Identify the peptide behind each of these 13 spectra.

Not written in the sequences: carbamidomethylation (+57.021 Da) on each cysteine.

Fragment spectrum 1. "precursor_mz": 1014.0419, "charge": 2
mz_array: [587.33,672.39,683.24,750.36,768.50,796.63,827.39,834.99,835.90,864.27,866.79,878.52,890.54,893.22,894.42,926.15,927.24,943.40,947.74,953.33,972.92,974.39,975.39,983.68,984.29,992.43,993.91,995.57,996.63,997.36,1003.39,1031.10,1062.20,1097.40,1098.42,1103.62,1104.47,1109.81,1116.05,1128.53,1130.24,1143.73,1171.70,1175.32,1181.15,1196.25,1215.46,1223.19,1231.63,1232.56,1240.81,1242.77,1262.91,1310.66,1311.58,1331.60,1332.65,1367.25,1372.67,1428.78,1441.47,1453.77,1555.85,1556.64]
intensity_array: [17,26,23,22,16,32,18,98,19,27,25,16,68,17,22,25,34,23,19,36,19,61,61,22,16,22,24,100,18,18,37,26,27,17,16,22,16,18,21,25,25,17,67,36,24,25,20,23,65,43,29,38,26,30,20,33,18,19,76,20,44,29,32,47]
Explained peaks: {"768.50": "a8", "796.63": "b8", "834.99": "y15 2+", "974.39": "y8", "1231.63": "y10", "1232.56": "y10 isotope", "1555.85": "y14"}
Best candidate: LNMIGPAVEQPQYNLLAR [90%]
Elemental formula: C90H147N25O26S
Intensity explained: 18%
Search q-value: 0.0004

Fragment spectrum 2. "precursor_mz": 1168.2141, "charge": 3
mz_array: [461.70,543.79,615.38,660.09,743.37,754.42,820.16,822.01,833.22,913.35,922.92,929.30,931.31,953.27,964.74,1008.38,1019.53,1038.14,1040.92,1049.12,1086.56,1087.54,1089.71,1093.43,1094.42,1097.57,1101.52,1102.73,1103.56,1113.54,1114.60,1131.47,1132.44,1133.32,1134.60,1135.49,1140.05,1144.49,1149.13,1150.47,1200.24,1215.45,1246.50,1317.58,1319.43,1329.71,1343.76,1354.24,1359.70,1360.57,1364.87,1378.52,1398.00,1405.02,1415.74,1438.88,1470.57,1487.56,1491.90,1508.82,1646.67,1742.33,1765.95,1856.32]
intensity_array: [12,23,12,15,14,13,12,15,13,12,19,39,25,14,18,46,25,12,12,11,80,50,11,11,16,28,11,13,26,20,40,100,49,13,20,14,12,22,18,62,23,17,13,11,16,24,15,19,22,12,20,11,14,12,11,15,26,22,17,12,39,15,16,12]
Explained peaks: {"543.79": "y12 2+", "743.37": "b8", "913.35": "b10-H2O", "929.30": "y19 2+", "931.31": "b10", "964.74": "y20 2+", "1008.38": "y21 2+", "1086.56": "y12", "1087.54": "y12 isotope", "1093.43": "y23 2+", "1094.42": "b23 2+", "1113.54": "b12-H2O", "1131.47": "b12", "1132.44": "b12 isotope", "1144.49": "b24 2+", "1200.24": "b25-H2O 2+", "1215.45": "y13", "1317.58": "b14", "1378.52": "b29 2+", "1415.74": "y15", "1470.57": "b16-NH3", "1487.56": "b16"}
Best candidate: SAQAAEQGTSSIADGLSASPEEVTEPGIADGSSASPK [90%]
Elemental formula: C143H232N40O62
Intensity explained: 46%
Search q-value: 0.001

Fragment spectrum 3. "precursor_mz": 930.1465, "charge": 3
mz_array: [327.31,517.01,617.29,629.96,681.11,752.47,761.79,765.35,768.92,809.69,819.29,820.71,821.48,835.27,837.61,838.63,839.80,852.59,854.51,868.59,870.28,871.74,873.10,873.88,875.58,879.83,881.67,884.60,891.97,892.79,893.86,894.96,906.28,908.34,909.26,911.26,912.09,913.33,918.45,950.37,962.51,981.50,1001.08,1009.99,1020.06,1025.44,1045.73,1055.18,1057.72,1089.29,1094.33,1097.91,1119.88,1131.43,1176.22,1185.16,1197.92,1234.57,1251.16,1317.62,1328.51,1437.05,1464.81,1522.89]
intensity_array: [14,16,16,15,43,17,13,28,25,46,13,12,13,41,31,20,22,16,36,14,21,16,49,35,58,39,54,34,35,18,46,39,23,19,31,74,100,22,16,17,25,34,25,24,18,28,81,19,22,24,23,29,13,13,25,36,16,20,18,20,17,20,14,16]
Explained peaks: {"681.11": "y7", "752.47": "y8", "908.34": "y10-H2O", "962.51": "b11 or y20 2+", "1025.44": "y11", "1045.73": "b23-H2O 2+", "1089.29": "b24-H2O 2+", "1176.22": "b26-H2O 2+ or y25-H2O 2+", "1185.16": "y25 2+ or b26 2+"}
Best candidate: GAPPPPPPGPPPPPPQLTAVSSASSSGSTR [90%]
Elemental formula: C123H194N34O40
Intensity explained: 17%
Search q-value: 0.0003

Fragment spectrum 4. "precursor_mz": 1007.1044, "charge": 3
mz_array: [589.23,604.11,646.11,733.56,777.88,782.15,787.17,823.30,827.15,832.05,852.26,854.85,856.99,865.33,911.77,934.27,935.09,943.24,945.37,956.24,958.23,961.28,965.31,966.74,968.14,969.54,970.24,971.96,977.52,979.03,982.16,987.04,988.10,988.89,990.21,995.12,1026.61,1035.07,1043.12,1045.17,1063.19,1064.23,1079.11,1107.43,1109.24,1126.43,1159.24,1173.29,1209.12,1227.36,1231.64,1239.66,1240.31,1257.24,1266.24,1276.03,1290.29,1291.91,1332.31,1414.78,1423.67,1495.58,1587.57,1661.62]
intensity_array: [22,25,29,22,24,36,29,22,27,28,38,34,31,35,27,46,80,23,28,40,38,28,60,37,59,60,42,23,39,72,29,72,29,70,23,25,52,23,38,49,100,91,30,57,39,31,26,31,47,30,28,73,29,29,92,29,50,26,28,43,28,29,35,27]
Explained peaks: {"604.11": "y5", "827.15": "b8", "832.05": "y14 2+", "865.33": "b17 2+", "934.27": "y8", "956.24": "b9", "979.03": "b19 2+", "1043.12": "b20 2+", "1063.19": "y9", "1159.24": "y10-NH3", "1239.66": "y23 2+", "1290.29": "y11", "1332.31": "y25 2+"}
Best candidate: KIDLATGQEGGDDGDEQNIENSEDGQER [90%]
Elemental formula: C118H187N37O56
Intensity explained: 23%
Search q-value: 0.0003

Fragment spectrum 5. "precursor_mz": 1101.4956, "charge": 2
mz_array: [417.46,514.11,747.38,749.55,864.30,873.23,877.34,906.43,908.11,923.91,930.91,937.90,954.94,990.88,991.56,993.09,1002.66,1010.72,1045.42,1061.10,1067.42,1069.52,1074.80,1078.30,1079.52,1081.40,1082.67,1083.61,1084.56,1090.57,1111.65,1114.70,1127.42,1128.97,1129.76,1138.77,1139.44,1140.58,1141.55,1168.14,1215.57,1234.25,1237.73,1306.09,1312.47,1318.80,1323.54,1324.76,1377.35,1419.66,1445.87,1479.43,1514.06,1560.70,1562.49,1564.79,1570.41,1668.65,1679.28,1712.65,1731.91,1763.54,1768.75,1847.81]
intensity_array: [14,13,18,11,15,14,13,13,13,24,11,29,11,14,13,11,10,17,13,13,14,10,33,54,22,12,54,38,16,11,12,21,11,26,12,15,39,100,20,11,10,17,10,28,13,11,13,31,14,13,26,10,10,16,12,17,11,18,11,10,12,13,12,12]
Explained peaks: {"417.46": "y3-H2O", "749.55": "y7", "864.30": "y8", "1114.70": "y10", "1215.57": "y11", "1445.87": "y13", "1560.70": "y14"}
Best candidate: IQDDGLDDDTYSDSGVALFR [90%]
Elemental formula: C93H140N24O38
Intensity explained: 10%
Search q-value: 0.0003

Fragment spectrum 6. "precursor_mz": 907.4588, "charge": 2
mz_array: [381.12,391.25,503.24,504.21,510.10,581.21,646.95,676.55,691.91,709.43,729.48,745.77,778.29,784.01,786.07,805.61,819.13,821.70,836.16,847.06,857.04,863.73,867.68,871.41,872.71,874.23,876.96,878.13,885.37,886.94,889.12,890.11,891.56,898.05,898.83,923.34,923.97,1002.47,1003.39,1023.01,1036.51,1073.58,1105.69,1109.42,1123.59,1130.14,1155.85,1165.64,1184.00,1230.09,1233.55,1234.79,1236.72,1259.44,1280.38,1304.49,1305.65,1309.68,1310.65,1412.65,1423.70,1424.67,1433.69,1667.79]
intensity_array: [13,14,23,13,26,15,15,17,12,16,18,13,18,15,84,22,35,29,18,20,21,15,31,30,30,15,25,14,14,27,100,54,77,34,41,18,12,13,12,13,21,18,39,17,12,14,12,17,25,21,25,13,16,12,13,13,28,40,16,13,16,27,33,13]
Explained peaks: {"381.12": "b4", "391.25": "y3", "510.10": "b5", "581.21": "b6", "709.43": "b7", "778.29": "y7", "786.07": "y14 2+", "821.70": "y15 2+", "857.04": "y16 2+", "891.56": "y8", "898.83": "precursor-H2O 2+", "923.34": "b9", "1036.51": "b10", "1105.69": "y10", "1123.59": "b11", "1233.55": "y11", "1304.49": "y12", "1309.68": "b13", "1310.65": "b13 isotope", "1423.70": "b14", "1433.69": "y13", "1667.79": "b16"}
Best candidate: TAAHEAQTLLSGENPFK [99%]
Elemental formula: C79H124N22O27
Intensity explained: 40%
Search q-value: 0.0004

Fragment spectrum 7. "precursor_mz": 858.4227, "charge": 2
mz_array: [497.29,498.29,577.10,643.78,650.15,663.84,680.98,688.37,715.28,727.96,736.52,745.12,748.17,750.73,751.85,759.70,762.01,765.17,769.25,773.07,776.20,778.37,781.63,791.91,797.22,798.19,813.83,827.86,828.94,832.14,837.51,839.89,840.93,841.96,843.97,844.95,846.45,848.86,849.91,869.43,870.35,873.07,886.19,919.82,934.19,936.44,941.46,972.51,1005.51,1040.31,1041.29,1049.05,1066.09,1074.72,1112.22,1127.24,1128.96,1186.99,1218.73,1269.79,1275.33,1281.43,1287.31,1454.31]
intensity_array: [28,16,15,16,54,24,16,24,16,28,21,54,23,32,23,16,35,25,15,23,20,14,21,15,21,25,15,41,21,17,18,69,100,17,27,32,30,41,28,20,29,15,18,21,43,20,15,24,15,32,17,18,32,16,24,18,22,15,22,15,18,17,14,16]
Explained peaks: {"577.10": "a5", "650.15": "y6", "797.22": "y7", "1040.31": "y9", "1041.29": "y9 isotope", "1066.09": "b9"}
Best candidate: VINDYADQFGYGVVR [90%]
Elemental formula: C78H114N20O24
Intensity explained: 11%
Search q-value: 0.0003

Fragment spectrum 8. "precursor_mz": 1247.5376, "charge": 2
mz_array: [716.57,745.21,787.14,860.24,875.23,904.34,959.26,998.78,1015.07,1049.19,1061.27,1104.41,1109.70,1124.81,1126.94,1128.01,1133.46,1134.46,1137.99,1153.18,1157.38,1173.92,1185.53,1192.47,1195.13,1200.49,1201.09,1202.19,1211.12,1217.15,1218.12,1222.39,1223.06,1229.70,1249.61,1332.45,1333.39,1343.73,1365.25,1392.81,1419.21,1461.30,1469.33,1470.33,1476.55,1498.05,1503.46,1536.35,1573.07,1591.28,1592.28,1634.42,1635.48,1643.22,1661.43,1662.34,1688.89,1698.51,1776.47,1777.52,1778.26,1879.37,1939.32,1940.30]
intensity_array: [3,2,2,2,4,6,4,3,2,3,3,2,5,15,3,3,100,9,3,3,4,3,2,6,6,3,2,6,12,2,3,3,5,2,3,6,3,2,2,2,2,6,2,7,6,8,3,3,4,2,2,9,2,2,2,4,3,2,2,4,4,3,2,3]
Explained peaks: {"745.21": "y7", "860.24": "y8", "904.34": "b9", "959.26": "y9", "998.78": "y18 2+", "1124.81": "y21-H2O 2+ or y21-NH3 2+", "1133.46": "y21 2+", "1200.49": "y11-NH3", "1332.45": "y12", "1333.39": "y12 isotope", "1461.30": "y13", "1634.42": "b15", "1635.48": "b15 isotope", "1661.43": "y15"}
Best candidate: VEPATGYDAEEDEEVDESGVEPK [99%]
Elemental formula: C104H156N24O47
Intensity explained: 48%
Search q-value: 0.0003

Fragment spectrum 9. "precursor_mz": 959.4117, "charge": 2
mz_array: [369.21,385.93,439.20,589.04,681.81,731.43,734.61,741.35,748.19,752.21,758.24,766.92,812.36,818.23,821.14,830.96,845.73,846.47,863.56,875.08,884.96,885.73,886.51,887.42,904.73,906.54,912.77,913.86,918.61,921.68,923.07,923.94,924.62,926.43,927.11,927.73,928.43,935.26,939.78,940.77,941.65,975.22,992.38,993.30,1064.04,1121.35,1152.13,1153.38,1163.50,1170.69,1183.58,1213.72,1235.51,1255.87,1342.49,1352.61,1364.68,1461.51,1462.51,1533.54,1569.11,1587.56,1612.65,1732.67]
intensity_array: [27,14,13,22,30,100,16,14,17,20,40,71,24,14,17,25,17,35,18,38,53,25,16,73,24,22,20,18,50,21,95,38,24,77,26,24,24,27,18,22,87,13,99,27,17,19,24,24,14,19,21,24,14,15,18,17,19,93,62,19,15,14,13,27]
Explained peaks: {"369.21": "b3-NH3", "385.93": "b3", "439.20": "b4-H2O", "731.43": "y12 2+", "748.19": "y6", "766.92": "y13 2+", "830.96": "y14 2+", "926.43": "b8", "992.38": "y8", "993.30": "y8 isotope", "1121.35": "y9", "1235.51": "y10", "1364.68": "y11", "1461.51": "y12", "1462.51": "y12 isotope"}
Best candidate: QEQAPENEPM(ox)TQDEQK [99%]
Elemental formula: C76H120N22O34S
Intensity explained: 34%
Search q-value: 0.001

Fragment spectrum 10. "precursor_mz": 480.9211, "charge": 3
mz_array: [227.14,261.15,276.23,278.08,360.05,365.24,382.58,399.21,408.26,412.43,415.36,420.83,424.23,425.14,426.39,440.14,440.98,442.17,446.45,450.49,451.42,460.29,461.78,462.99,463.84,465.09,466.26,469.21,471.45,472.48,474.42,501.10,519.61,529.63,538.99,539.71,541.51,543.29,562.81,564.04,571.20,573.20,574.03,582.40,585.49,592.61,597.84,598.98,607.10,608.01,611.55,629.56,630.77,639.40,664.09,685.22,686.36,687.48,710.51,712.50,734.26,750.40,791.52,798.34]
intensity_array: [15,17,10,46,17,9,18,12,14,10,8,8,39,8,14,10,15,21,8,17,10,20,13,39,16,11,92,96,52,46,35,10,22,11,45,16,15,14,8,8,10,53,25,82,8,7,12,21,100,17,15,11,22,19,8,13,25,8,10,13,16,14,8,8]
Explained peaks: {"278.08": "b2", "365.24": "b3 or b7 2+", "440.98": "y8 2+", "471.45": "b9 2+", "538.99": "y10 2+", "543.29": "b5-H2O", "582.40": "y11 2+", "712.50": "y6"}
Best candidate: YNSPVPALVDHTK [99%]
Elemental formula: C65H101N17O20
Intensity explained: 19%
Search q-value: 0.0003

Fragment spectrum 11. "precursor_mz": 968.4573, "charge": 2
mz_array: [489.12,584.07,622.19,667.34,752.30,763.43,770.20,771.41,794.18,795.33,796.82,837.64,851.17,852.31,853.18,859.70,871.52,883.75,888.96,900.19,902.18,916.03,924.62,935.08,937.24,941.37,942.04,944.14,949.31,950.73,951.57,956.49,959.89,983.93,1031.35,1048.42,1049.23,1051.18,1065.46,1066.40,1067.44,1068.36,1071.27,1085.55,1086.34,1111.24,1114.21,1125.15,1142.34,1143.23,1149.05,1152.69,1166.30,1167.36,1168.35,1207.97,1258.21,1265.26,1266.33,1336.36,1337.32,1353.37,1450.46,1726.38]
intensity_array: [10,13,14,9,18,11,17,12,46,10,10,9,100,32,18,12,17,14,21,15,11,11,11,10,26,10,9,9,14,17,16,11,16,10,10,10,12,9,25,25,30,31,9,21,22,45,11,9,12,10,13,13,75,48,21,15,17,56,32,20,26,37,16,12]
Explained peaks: {"489.12": "y4-H2O", "622.19": "y5", "752.30": "b8-H2O", "770.20": "b8", "794.18": "y7", "795.33": "y7 isotope", "851.17": "y8", "852.31": "y8 isotope", "1065.46": "y10", "1067.44": "b11-H2O", "1068.36": "b11-NH3", "1085.55": "b11", "1142.34": "b12", "1143.23": "b12 isotope", "1166.30": "y11", "1167.36": "y11 isotope", "1265.26": "y12", "1266.33": "y12 isotope", "1336.36": "y13"}
Best candidate: GETQALAVTTLGGDDM(ox)GQR [90%]
Elemental formula: C77H130N24O32S
Intensity explained: 47%
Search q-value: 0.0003

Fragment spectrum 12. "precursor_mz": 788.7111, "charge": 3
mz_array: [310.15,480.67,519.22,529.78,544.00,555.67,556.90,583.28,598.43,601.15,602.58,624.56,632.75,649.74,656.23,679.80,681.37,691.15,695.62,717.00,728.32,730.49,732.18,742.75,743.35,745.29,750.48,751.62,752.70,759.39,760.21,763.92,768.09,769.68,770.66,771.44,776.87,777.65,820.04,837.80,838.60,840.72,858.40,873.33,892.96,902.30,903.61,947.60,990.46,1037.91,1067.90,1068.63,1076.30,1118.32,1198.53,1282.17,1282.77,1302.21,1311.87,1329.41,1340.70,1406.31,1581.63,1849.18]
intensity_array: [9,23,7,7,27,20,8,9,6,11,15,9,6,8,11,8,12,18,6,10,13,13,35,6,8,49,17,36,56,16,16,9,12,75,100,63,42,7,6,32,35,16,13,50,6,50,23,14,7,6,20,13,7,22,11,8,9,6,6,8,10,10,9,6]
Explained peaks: {"310.15": "b6 2+", "519.22": "y5", "601.15": "b6-H2O", "745.29": "y13 2+", "759.39": "b8-H2O", "837.80": "y15 2+", "858.40": "b9-H2O", "873.33": "y16 2+ or b16 2+", "892.96": "y17-H2O 2+", "902.30": "y17 2+", "947.60": "y9", "1067.90": "y20 2+", "1118.32": "y21 2+"}
Best candidate: ETDDTGASVQEQRPTETTTGLK [90%]
Elemental formula: C95H158N28O42
Intensity explained: 25%
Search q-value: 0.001

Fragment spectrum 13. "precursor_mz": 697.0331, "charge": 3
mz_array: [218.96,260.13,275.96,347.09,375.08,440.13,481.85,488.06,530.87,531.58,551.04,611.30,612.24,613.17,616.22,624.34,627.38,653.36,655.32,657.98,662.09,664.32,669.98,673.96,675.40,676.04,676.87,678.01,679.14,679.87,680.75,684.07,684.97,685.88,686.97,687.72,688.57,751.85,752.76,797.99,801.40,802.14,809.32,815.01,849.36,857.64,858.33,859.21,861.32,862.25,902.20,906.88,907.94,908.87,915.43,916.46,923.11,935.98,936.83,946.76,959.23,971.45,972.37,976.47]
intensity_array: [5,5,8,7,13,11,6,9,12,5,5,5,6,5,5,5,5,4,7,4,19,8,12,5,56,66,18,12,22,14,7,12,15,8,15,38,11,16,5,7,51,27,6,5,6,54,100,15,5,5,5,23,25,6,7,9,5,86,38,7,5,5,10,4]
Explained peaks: {"218.96": "b2", "260.13": "y2", "275.96": "b3", "375.08": "b4 or y3", "488.06": "b5", "611.30": "y5-NH3", "751.85": "y13 2+", "801.40": "y14 2+", "857.64": "y15 2+ or b16 2+", "907.94": "y16 2+", "915.43": "b17 2+", "935.98": "y17 2+", "972.37": "b18 2+"}
Best candidate: M(ox)AGVIVNQVAQNGYRPDLK [99%]
Elemental formula: C90H149N27O28S
Intensity explained: 29%
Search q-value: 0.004

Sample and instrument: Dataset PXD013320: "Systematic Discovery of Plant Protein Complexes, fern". Sampled organism(s): Ceratopteris richardii. Native protein complexes of fern (Ceratopteris richardii) frond extract were separated by size exclusion chromatography to profile co-fractionating proteins. Runs are consecutive fractions of a single separation, with no treatment comparison. Protease: trypsin. Data acquired on Orbitrap Fusion. Expect fragment mass errors of up to 0.5 m/z.